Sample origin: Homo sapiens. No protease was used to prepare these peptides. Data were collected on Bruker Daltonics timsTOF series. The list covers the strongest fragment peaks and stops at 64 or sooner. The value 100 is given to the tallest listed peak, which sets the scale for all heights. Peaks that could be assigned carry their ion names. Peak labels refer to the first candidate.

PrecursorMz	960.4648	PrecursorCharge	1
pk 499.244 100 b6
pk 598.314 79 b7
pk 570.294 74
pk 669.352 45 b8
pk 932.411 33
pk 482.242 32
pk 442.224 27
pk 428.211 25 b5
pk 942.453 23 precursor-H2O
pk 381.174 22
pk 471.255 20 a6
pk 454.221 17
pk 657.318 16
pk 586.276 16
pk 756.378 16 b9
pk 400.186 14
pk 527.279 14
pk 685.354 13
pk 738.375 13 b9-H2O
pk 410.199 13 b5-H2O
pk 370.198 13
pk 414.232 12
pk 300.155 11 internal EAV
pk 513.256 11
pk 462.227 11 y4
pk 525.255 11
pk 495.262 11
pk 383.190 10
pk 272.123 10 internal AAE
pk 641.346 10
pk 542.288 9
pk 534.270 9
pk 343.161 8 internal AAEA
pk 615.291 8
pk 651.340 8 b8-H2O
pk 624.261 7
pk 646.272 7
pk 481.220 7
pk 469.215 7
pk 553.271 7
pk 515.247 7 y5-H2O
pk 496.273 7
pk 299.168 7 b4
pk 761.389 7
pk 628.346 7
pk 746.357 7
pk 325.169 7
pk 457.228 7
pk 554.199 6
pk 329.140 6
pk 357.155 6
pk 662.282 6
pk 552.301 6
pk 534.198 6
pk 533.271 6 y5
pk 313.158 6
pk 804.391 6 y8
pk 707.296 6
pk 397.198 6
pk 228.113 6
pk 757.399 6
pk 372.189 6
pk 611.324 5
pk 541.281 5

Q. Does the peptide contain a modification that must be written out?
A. No modification to report.

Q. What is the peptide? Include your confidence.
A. GVAAEAVASW
Confidence: confident

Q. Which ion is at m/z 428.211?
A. m/z: 428.211 | Ion: b5 | Description: the first 5 residues (GVAAE), charge 1+

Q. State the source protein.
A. Molybdate-anion transporter (MFSD5, Q6N075), residues 186 to 195.